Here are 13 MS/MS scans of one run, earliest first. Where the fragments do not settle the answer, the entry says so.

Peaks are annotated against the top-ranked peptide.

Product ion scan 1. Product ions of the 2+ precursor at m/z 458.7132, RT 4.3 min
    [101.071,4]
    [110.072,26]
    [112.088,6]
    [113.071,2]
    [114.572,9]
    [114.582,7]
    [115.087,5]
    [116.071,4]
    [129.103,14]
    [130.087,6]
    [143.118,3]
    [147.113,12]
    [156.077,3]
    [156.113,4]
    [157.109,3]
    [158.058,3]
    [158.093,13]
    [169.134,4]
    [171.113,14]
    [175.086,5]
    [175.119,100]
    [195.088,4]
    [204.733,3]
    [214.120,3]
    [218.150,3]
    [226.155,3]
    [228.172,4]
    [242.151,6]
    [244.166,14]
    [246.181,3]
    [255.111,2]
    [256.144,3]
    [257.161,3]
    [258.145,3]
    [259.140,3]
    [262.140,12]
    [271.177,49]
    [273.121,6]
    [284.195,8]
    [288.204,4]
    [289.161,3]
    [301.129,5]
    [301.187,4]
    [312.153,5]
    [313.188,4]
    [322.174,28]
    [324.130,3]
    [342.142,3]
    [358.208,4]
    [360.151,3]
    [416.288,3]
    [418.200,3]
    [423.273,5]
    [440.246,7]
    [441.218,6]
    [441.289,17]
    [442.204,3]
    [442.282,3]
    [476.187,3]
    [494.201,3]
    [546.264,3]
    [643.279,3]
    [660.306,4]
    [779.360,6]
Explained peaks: y1 147.11, y3 301.19, y4 358.21, y7 779.36, b2 301.13, y1-H2O 129.10, y1-NH3 130.09, imm H 110.07
Match: HYEEGPGK
Match confidence: 75%

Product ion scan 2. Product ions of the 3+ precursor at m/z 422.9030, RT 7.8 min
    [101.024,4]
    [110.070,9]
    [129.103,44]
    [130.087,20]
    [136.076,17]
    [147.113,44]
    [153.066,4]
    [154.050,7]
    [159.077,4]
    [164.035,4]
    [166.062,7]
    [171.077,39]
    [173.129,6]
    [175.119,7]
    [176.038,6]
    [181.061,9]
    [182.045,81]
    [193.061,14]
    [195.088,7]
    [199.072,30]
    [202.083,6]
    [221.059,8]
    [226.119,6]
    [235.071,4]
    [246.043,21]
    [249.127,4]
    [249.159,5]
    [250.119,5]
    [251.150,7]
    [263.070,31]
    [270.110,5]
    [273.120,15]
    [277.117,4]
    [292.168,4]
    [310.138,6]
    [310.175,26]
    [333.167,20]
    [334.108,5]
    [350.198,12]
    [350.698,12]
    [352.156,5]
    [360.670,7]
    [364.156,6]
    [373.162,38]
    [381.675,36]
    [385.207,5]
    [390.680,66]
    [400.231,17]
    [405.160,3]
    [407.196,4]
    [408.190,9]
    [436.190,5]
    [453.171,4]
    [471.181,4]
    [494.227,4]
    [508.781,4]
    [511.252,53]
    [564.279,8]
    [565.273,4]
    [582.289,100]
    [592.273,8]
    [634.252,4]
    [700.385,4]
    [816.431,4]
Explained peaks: no ion series assigned
Match: unknown

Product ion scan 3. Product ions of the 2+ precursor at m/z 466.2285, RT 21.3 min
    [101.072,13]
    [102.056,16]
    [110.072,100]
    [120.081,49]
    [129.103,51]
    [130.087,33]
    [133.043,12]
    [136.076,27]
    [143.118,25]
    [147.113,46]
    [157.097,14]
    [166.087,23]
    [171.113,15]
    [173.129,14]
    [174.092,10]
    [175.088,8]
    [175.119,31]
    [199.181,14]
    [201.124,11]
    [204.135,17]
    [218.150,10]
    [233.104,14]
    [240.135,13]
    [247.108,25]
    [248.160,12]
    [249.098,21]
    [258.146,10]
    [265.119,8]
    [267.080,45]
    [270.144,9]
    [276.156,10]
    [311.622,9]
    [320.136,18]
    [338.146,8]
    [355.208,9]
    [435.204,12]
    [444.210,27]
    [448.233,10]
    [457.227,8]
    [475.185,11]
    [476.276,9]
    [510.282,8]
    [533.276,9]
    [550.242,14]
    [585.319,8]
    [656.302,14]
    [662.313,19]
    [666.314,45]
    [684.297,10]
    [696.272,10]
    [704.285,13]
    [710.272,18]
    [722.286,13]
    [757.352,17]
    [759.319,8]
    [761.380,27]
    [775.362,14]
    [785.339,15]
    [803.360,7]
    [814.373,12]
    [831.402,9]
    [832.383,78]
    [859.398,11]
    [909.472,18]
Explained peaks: y1 147.11, y2 248.16, y6 775.36, y7 832.38, b2 157.10, b6 684.30, b7 785.34, y1-NH3 130.09, y6-H2O 757.35, y7-H2O 814.37, a2 129.10, a6 656.30, p-H2O++ 457.23, imm Y 136.08
Match: VGNEYVTK with a sodium ion in place of a proton (+21.982 Da); the site is not settled
Match confidence: 90%

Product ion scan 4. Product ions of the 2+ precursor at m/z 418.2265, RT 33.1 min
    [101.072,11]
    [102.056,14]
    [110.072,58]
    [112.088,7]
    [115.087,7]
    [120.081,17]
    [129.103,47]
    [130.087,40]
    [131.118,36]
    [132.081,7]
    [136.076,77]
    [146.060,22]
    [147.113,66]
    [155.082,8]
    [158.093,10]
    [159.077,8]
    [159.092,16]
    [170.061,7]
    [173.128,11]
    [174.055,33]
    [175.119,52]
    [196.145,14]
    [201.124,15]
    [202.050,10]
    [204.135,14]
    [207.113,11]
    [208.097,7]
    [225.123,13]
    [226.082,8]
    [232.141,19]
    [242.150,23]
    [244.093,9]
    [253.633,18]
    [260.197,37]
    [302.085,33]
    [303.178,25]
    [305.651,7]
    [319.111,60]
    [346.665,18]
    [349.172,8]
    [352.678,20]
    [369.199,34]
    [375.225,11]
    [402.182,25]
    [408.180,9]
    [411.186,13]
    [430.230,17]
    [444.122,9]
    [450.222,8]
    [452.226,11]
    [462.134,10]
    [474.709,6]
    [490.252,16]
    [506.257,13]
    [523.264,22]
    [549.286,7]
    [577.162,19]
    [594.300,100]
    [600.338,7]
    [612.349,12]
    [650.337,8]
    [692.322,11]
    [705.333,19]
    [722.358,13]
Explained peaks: y1 175.12, y3 452.23, y4 523.26, y5 594.30, y6 722.36, b2 242.15, y1-NH3 158.09, y6-NH3 705.33, y6-H2O++ 352.68, b2-NH3 225.12, imm Q 101.07, imm R-NH3 112.09, imm W 159.09
Match: LQAASW[Trp->Kynurenin]R
Match confidence: 90%
Modified residues: oxidation to kynurenine on W6
Calculated monoisotopic mass: 834.4348 Da
Matched intensity: 24%
Cleavages seen: 5 of 6
From protein: Starch-binding domain-containing protein 1 (STBD1, O95210)
Location: 93-99
Protein's organism: Homo sapiens

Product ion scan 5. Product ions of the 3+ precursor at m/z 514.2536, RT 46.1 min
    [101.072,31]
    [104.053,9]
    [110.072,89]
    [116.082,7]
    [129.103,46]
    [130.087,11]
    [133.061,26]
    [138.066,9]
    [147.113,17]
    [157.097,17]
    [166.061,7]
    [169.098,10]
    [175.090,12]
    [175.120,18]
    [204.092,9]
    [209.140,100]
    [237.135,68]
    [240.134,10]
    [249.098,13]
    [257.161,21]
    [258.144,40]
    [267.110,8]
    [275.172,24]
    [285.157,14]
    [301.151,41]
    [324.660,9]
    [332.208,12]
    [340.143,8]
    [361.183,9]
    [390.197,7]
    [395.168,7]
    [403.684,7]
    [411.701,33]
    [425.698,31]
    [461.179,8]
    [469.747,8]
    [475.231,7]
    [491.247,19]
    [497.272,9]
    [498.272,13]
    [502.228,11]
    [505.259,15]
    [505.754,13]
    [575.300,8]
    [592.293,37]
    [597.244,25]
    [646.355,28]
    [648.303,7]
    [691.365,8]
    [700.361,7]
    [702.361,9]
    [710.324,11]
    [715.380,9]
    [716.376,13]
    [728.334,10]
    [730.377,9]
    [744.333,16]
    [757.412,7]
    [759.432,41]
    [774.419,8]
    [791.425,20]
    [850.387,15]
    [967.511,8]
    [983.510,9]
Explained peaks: y1 147.11, y2 275.17, y3 390.20, y4 491.25, y5 592.29, y6 691.37, b3 340.14, b6 597.24, b7 710.32, b9 850.39, b9++ 425.70, b10++ 475.23, y1-H2O 129.10, y1-NH3 130.09, y2-H2O 257.16, y2-NH3 258.14, y7-H2O 730.38, a2 175.09, int. T[Dehydrated]GV 240.13, int. AHEG 395.17, imm Q 101.07, imm M 104.05, imm H 110.07
Match: MAHEGALT[Dehydrated]GVTTDQK
Match confidence: 80%

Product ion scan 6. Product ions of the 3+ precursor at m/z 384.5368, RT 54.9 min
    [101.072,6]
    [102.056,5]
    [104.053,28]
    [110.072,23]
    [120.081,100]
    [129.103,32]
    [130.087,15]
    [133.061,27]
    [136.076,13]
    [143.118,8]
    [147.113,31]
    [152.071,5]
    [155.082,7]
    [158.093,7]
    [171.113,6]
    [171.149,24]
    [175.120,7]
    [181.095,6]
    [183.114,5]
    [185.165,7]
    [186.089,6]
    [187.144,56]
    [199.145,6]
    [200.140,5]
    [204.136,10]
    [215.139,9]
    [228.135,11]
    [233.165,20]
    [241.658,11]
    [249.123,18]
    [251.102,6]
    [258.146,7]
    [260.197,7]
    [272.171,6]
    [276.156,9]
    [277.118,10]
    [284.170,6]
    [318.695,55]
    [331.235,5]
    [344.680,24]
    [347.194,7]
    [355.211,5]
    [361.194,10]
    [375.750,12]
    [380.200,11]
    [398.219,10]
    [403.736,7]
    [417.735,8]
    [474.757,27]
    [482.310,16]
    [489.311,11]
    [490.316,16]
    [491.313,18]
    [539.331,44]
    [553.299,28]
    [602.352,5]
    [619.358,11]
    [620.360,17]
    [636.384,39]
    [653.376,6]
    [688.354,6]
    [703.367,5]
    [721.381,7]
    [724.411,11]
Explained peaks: y1 133.06, b3 398.22, b6 721.38, b6++ 361.19, b7++ 417.74, b8++ 474.76, y2-H2O 186.09, b6-H2O 703.37, a2 233.17, imm H 110.07, imm F 120.08
Match: FIHVSHLNAN
Match confidence: 70%

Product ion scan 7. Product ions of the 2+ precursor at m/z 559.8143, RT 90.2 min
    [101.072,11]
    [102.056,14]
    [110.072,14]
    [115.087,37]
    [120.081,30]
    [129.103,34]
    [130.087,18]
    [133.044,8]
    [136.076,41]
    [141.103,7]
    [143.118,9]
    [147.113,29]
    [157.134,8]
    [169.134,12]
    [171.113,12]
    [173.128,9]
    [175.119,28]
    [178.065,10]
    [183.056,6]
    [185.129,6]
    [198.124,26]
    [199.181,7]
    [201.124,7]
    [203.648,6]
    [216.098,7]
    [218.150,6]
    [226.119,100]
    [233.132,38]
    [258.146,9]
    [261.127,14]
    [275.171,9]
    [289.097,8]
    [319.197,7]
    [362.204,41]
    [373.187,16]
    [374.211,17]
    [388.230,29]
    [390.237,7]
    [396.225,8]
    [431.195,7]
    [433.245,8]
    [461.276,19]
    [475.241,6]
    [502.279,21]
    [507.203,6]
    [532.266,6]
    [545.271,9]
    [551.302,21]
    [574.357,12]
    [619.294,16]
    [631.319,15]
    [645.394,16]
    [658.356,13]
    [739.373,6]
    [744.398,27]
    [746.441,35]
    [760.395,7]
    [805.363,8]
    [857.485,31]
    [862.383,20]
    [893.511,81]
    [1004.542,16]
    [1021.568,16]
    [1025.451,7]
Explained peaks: y1 147.11, y2 275.17, y3 362.20, y4 461.28, y5 574.36, y6 645.39, y7 746.44, y8 893.51, y9 1021.57, b2 226.12, b3 373.19, b5 545.27, b6 658.36, y1-H2O 129.10, y1-NH3 130.09, y2-NH3 258.15, y9-NH3 1004.54, y9-H2O++ 502.28, a2 198.12, p-NH3++ 551.30, int. AL-CO 157.13, int. AL 185.13, int. SQ 216.10, int. FTAL 433.25, imm Q 101.07, imm F 120.08
Match: PQFTALVSQK
Match confidence: 99%
Modified residues: none
Calculated monoisotopic mass: 1117.6132 Da
Matched intensity: 54%
Cleavages seen: 9 of 9
From protein: Spectrin beta chain, erythrocytic (SPTB, P11277)
Location: 1344-1353
Protein's organism: Homo sapiens

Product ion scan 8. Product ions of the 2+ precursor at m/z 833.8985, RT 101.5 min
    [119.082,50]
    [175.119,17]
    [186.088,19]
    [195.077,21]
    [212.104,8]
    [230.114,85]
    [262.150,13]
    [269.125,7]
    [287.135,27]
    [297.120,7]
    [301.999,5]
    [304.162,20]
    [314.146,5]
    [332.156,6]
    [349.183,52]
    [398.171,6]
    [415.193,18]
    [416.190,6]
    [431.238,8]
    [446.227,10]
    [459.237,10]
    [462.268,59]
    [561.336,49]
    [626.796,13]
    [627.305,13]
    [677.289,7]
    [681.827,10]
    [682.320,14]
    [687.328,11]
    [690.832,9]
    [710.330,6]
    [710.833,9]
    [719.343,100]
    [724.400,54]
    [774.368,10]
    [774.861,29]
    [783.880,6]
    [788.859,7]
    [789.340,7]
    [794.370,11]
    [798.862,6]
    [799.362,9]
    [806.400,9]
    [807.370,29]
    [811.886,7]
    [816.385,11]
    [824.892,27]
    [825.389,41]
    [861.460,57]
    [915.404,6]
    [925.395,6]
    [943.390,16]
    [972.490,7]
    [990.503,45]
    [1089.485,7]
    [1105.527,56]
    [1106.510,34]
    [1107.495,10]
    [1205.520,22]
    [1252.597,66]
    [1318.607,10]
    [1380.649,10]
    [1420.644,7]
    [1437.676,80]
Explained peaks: y1 175.12, y2 262.15, y3 349.18, y4 462.27, y5 561.34, y6 724.40, y7 861.46, y7++ 431.24, y8 990.50, y9 1105.53, y10 1252.60, y10++ 626.80, y11 1380.65, y11++ 690.83, y12 1437.68, y12++ 719.34, b2 230.11, b3 287.14, b4 415.19, b6 677.29, b8 943.39, b10 1205.52, b11 1318.61, y3-NH3 332.16, y8-H2O 972.49, y11-H2O++ 681.83, y11-NH3++ 682.32, y12-NH3 1420.64, y12-H2O++ 710.33, y12-NH3++ 710.83, y13-H2O++ 774.37, y13-NH3++ 774.86, b2-H2O 212.10, b3-H2O 269.13, b4-NH3 398.17, p-H2O++ 824.89, p-NH3++ 825.39, int. QG 186.09, int. QGQ 314.15
Match: TQGQFDEHYVLSSR
Match confidence: 99%
Modified residues: none
Calculated monoisotopic mass: 1665.7747 Da
Matched intensity: 77%
Cleavages seen: 12 of 13
From protein: Creatine kinase S-type, mitochondrial (CKMT2, P17540)
Location: 151-164
Protein's organism: Homo sapiens

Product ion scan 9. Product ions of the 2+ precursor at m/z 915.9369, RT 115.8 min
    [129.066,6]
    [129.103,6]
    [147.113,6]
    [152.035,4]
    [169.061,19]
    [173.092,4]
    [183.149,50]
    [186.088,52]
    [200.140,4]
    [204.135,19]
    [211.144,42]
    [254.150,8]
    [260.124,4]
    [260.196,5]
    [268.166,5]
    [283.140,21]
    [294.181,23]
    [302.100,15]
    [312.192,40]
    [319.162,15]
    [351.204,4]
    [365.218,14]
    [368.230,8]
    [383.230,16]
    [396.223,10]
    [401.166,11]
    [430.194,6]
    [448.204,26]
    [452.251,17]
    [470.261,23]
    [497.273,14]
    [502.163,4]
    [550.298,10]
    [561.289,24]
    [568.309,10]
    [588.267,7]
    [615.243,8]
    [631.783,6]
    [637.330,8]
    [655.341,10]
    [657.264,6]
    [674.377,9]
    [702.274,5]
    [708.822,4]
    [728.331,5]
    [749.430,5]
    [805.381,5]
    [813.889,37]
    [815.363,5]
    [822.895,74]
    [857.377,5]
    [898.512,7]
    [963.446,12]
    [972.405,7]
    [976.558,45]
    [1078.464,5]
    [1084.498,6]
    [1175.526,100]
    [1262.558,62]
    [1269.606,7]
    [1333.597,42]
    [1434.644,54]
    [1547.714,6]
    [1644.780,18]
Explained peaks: y1 147.11, y2 204.14, y3 319.16, y4 448.20, y5 561.29, y6 674.38, y8 963.45, y9 1078.46, y10 1175.53, y10++ 588.27, y11 1262.56, y11++ 631.78, y12 1333.60, y13 1434.64, y14 1547.71, y15 1644.78, y15++ 822.90, b2 186.09, b3 283.14, b4 396.22, b5 497.27, b6 568.31, b7 655.34, y1-H2O 129.10, y4-H2O 430.19, y13-H2O++ 708.82, y15-H2O++ 813.89, b2-NH3 169.06, b6-H2O 550.30, b7-H2O 637.33, a4 368.23, int. TA 173.09, int. PL-CO 183.15, int. PL 211.14, int. TAS 260.12, int. PLT-H2O 294.18, int. EDG 302.10, int. PLT 312.19, int. PLTA 383.23, int. PLTAS 470.26, int. PDC[Carbamidomethyl]E 502.16, int. PDC[Carbamidomethyl]EI 615.24, int. PDC[Carbamidomethyl]EII 728.33
Match: GQPLTASPDC[Carbamidomethyl]EIIEDGK as its M+1 isotope
Match confidence: 99%
Modified residues: carbamidomethylation on C10
Calculated monoisotopic mass: 1828.8513 Da
Matched intensity: 84%
Cleavages seen: 14 of 16
From protein: Titin (TTN, Q8WZ42)
Location: 12714-12730
Protein's organism: Homo sapiens

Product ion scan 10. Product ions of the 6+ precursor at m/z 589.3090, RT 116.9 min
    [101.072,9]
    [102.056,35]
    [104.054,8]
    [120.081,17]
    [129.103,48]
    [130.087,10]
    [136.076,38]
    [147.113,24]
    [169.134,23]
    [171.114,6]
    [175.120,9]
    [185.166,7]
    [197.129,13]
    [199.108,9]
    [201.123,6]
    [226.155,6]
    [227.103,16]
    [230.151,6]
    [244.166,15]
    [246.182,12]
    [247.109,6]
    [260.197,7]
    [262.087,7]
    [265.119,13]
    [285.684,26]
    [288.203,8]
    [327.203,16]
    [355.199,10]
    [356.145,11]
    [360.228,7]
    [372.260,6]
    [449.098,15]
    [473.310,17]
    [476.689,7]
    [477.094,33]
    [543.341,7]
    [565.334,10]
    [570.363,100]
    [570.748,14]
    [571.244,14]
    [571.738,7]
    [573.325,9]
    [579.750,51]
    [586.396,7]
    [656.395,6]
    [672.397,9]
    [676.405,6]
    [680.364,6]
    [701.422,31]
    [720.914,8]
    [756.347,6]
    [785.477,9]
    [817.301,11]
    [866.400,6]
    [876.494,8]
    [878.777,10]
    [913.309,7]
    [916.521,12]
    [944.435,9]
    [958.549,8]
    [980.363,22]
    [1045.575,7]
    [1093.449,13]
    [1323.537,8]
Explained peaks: y1 147.11, y2 244.17, y3 372.26, y4 473.31, y5 570.36, y5++ 285.68, b6 817.30, b7 980.36, b8 1093.45, b10 1323.54, b15++ 944.44, b22+++ 878.78, y1-H2O 129.10, y1-NH3 130.09, y2-H2O 226.16, a2 265.12, int. PTK 327.20, int. PEK 355.20, int. EPE 356.15, int. PEKPI 565.33, imm E 102.06, imm Y 136.08
Match: YEEHEEYITEPEKPIPVKPVPEEPVPTKPK as its M+2 isotope
Match confidence: 90%
Modified residues: none
Calculated monoisotopic mass: 3527.8076 Da
Matched intensity: 49%
Cleavages seen: 11 of 29
From protein: Titin (TTN, Q8WZ42)
Location: 10706-10735
Protein's organism: Homo sapiens

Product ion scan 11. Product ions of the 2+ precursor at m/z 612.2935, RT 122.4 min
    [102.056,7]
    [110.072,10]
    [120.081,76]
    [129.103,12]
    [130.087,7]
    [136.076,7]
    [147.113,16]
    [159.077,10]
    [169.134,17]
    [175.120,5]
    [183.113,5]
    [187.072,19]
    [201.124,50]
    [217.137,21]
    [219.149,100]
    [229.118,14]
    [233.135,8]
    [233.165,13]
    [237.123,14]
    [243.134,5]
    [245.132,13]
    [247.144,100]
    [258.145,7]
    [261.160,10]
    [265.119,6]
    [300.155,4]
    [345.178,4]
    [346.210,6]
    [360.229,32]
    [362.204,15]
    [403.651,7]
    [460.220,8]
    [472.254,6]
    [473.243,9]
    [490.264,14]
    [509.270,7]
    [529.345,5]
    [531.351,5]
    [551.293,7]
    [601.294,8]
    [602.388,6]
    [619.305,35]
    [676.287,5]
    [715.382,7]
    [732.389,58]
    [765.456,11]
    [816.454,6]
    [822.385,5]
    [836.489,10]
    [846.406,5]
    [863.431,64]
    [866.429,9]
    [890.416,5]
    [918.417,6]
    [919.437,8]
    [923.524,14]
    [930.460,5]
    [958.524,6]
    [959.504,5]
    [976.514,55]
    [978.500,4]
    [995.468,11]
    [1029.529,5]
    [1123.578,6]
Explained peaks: y1 147.11, y3 346.21, y4 509.27, y7 866.43, y8 995.47, b2 229.12, y1-H2O 129.10, y1-NH3 130.09, y2-NH3 258.15, a2 201.12, imm E 102.06, imm Y 136.08
Match: DLEDELYAQK
Match confidence: 80%

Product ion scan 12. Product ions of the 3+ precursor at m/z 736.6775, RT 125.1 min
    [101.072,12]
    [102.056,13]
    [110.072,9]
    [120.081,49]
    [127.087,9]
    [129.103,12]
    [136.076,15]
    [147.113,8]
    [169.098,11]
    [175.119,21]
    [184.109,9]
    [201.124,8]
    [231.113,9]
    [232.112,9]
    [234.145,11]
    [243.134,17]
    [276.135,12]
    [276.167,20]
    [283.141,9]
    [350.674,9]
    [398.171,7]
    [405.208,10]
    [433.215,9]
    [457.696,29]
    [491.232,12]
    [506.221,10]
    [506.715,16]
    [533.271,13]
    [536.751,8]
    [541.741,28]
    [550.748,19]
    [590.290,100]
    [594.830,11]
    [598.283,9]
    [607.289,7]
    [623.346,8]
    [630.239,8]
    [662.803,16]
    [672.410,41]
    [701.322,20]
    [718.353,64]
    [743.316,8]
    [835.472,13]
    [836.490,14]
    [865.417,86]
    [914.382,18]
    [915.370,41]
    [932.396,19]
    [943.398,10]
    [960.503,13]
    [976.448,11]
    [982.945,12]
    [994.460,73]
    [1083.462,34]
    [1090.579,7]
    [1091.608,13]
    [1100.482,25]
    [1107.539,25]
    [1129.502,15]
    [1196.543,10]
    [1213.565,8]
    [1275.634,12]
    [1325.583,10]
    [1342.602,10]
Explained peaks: y1 175.12, y2 276.17, y3 405.21, y4 533.27, y5 590.29, y6 718.35, y7 865.42, y7++ 433.22, y8 994.46, y9 1107.54, y11 1275.63, b8 932.40, b10 1100.48, b10++ 550.75, b11 1213.57, b11++ 607.29, b12 1342.60, y6-NH3 701.32, y6-H2O++ 350.67, y8-H2O 976.45, b5-NH3 630.24, b6-NH3 743.32, b8-H2O 914.38, b8-NH3 915.37, b8-H2O++ 457.70, b9-H2O++ 506.22, b9-NH3++ 506.72, b10-NH3 1083.46, b10-H2O++ 541.74, b11-NH3 1196.54, b11-H2O++ 598.28, b12-NH3 1325.58, b12-H2O++ 662.80, a1 101.07, a2 232.11, int. PA 169.10, int. LE 243.13, int. FQ 276.14, imm E 102.06, imm H 110.07, imm F 120.08, imm Y 136.08
Match: QMYSHIGDPALEFQGQETR as its M+1 isotope
Match confidence: 99%
Modified residues: none
Calculated monoisotopic mass: 2206.0113 Da
Matched intensity: 79%
Cleavages seen: 10 of 18
From protein: Isoform 6 of Titin (TTN, Q8WZ42-6)
Location: 4620-4638
Protein's organism: Homo sapiens

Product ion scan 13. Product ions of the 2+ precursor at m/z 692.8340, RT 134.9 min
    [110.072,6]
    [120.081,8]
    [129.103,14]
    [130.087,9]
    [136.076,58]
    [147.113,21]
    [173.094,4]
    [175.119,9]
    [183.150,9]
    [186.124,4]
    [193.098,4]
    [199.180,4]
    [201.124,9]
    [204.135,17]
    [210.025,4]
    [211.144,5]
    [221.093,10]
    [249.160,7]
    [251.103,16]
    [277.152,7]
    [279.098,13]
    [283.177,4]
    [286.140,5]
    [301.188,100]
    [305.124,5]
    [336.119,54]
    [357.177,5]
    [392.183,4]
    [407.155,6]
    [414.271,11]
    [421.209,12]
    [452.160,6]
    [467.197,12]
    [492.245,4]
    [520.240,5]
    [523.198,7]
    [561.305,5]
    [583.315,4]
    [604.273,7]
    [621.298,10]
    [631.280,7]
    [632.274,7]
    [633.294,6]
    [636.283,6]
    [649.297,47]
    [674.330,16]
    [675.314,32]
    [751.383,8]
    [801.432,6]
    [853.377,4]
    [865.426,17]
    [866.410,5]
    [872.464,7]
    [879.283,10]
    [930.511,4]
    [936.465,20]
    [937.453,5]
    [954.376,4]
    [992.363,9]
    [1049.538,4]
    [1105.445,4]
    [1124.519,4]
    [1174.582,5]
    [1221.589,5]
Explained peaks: y1 147.11, y2 204.14, y3 301.19, y4 414.27, y5 561.31, y6 751.38, y7 865.43, y8 936.47, y9 1049.54, y11 1221.59, b2 221.09, b3 336.12, b5 520.24, y1-H2O 129.10, y1-NH3 130.09, y2-H2O 186.12, y3-H2O 283.18, y7-CH4SO 801.43, y8-CH4SO 872.46, b8-NH3 954.38, a2 193.10, a5 492.25, int. IP-CO 183.15, int. IP 211.14, int. GDL 286.14, int. NW[Trp->Kynurenin] 305.12, int. GDLA 357.18, int. NW[Trp->Kynurenin]M[Oxidation] 452.16, int. ANW[Trp->Kynurenin]M[Oxidation] 523.20, imm Y 136.08
Match: YGDLANW[Trp->Kynurenin]M[Oxidation]IPGK
Match confidence: 90%
Modified residues: oxidation to kynurenine on W7 and oxidation on M8
Calculated monoisotopic mass: 1383.6493 Da
Matched intensity: 58%
Cleavages seen: 11 of 11

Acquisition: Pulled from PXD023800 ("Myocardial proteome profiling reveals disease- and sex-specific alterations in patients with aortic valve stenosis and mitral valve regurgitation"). Sample origin: Homo sapiens. Left ventricular myocardial biopsies from patients with aortic valve stenosis, mitral valve regurgitation and healthy donor hearts were profiled by label-free proteomics to find disease- and sex-specific protein changes. Individual samples were measured on an Orbitrap Fusion, and a pooled reference peptide mix from all groups was measured on a Q Exactive HF-X. The sample: run type: pooled QC; method: Q Exactive HF-X, label-free data-dependent acquisition, unfractionated. The digesting enzyme was trypsin. The spectra were recorded with HCD fragmentation.